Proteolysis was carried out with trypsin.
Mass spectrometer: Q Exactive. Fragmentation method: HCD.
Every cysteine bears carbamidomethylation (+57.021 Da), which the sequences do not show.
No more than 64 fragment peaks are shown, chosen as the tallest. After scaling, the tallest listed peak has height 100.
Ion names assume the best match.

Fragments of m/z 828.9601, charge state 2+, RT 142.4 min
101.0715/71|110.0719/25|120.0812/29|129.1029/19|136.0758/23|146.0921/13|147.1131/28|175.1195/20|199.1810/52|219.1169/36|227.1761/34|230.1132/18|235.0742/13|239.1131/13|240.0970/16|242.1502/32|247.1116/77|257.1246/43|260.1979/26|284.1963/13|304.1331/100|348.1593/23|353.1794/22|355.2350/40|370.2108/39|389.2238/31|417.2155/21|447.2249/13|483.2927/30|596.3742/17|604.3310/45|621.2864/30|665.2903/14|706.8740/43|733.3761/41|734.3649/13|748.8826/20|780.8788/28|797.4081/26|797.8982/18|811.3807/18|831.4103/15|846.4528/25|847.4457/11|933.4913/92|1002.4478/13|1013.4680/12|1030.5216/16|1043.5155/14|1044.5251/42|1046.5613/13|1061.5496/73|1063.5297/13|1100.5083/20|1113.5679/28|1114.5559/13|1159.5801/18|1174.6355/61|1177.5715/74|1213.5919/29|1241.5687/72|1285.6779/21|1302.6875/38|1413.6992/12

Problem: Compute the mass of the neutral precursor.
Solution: 1655.906 Da, found by subtracting 1.00728 from the m/z and multiplying the difference by 2.

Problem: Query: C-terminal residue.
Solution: K (lysine).

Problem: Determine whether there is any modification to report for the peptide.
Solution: None to report.

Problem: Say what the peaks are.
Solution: y1 +K (147.1131), y2 +L (260.1979), y5 +SQE (604.3310), y6 +E (733.3761), y7 +L (846.4528), y8 +S (933.4913), y9 +Q (1061.5496), y10 +L (1174.6355), y11 +Q (1302.6875), b2 +LL (227.1761), b3 +Q (355.2350), b4 +Q (483.2927), b5 +L (596.3742), y1-H2O (129.1029), y9-NH3 (1044.5251), y11-NH3 (1285.6779), y12-H2O^2 (706.8740), a2 (199.1810), internal LQQ (370.2108), Q immonium (101.0715)

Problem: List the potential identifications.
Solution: LLQQLQSLESQELK
P(correct): 99%

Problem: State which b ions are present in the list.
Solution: b2, b3, b4 and b5.

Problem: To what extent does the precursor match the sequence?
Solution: -2.3 ppm, based on a calculated m/z of 828.9620.